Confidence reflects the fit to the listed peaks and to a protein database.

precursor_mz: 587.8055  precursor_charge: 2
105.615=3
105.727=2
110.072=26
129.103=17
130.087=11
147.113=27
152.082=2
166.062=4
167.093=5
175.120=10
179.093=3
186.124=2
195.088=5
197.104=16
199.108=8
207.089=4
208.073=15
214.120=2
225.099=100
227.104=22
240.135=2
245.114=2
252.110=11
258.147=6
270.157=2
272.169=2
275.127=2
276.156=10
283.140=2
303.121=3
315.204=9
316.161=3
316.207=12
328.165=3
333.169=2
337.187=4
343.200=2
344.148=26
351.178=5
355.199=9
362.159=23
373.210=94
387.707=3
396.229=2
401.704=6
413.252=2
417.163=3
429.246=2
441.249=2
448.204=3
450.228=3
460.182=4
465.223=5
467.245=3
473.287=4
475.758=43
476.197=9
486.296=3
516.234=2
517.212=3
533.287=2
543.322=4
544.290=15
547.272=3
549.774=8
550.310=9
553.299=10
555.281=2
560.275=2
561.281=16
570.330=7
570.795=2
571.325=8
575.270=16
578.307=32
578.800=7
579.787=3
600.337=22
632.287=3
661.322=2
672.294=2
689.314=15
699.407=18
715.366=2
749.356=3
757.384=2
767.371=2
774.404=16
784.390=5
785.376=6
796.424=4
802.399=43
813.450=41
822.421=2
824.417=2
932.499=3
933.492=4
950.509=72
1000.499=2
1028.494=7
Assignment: SHHNVGGLPEK 99%
Modified residues: none
Elemental formula: C50H79N17O16
Calculated mass: 1173.5891 Da
Share of listed intensity explained: 77%
Bond coverage: 10 of 10
Protein match: GMP synthase [glutamine-hydrolyzing] (guaA, Q72D86)
Protein positions: 347-357
Observed mass: 1173.596 Da
Residues the ladder does not order: none
Interpreted peaks:
147.113 y1
276.156 y2
373.210 y3
486.296 y4
543.322 y5
600.337 y6
699.407 y7
813.450 y8
950.509 y9
475.758 y9^2+
544.290 y10^2+
225.099 b2
362.159 b3
476.197 b4
575.270 b5
632.287 b6
689.314 b7
802.399 b8
401.704 b8^2+
450.228 b9^2+
1028.494 b10
129.103 y1-H2O
130.087 y1-NH3
258.147 y2-H2O
355.199 y3-H2O
796.424 y8-NH3
932.499 y9-H2O
467.245 y9-NH3^2+
207.089 b2-H2O
344.148 b3-H2O
672.294 b7-NH3
784.390 b8-H2O
785.376 b8-NH3
197.104 a2
448.204 a4
547.272 a5
661.322 a7
774.404 a8
1000.499 a10
578.800 p-H2O^2+
186.124 int(NV-CO)
199.108 int(PE-CO)
214.120 int(NV)
227.104 int(PE)
252.110 int(HN)
275.127 int(HH)
328.165 int(NVGG)
351.178 int(HNV)
110.072 imm. H

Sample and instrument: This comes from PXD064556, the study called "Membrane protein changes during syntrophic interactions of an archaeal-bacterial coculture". The study's record names Nitratidesulfovibrio vulgaris str. Hildenborough and Methanococcus maripaludis S2. Recorded for this sample: material: whole cells; medium: CCMA medium, anaerobic, 37 °C; time: stationary phase. Digested with trypsin. Instrument: Orbitrap Exploris 480 (fragmentation by HCD).